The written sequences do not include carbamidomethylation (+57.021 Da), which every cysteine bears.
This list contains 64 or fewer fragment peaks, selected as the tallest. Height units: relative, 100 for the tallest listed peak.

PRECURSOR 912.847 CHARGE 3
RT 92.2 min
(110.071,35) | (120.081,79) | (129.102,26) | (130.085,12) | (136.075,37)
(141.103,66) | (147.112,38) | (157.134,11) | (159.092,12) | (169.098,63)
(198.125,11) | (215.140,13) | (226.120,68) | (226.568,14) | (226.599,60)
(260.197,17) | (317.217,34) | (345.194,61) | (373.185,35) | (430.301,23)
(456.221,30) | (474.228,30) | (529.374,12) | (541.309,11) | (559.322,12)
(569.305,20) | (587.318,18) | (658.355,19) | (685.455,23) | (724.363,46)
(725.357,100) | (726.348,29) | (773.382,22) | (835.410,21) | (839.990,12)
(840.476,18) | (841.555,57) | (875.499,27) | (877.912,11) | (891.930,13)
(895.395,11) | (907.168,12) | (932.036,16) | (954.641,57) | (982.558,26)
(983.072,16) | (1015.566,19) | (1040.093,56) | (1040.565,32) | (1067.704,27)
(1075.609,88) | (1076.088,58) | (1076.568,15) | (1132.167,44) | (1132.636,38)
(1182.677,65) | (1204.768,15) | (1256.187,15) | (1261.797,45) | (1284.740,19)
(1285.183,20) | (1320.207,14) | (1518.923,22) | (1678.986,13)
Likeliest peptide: PAGFTLADTLACGTVGHIIGVGVVLGLK
Assignment confidence: 99%
Chemical formula: C124H206N32O35S
Explained intensity: 72%
Precursor neutral mass: 2735.519 Da
Specificity: one end was not made by the enzyme
Order not fixed by the main ion series: G13-V15, G20-V21, G22-V23
Peak assignments: [(110.07, "imm(H)"), (120.08, "imm(F)"), (129.10, "y1-H2O"), (130.09, "y1-NH3"), (141.10, "a2"), (147.11, "y1"), (169.10, "b2"), (198.13, "a3"), (215.14, "TL internal"), (226.12, "b3"), (260.20, "y2"), (317.22, "y3"), (345.19, "a4"), (373.19, "b4"), (430.30, "y4"), (456.22, "b5-H2O"), (474.23, "b5"), (529.37, "y5"), (559.32, "a6"), (569.31, "b6-H2O"), (587.32, "b6"), (658.36, "b7"), (685.46, "y7"), (773.38, "b8"), (835.41, "b17^2+"), (839.99, "y17^2+"), (841.56, "y9"), (875.50, "y18^2+"), (891.93, "b18^2+"), (907.17, "prec-NH3^3+"), (932.04, "y19^2+"), (954.64, "y10"), (982.56, "y20^2+"), (1040.09, "y21^2+"), (1067.70, "y11"), (1075.61, "y22^2+"), (1132.17, "y23^2+"), (1182.68, "y24^2+"), (1204.77, "y12"), (1256.19, "y25^2+"), (1261.80, "y13"), (1284.74, "y26^2+"), (1320.21, "y27^2+"), (1518.92, "y16"), (1678.99, "y17")]

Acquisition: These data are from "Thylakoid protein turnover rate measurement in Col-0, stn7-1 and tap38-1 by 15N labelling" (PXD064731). Derived from Arabidopsis thaliana. Experimental condition: strain: Col-0; genotype: wild type; treatment: 15N metabolic labelling. Proteins were subjected to digestion with trypsin. MS instrument: Orbitrap Exploris 240 | fragmentation: HCD.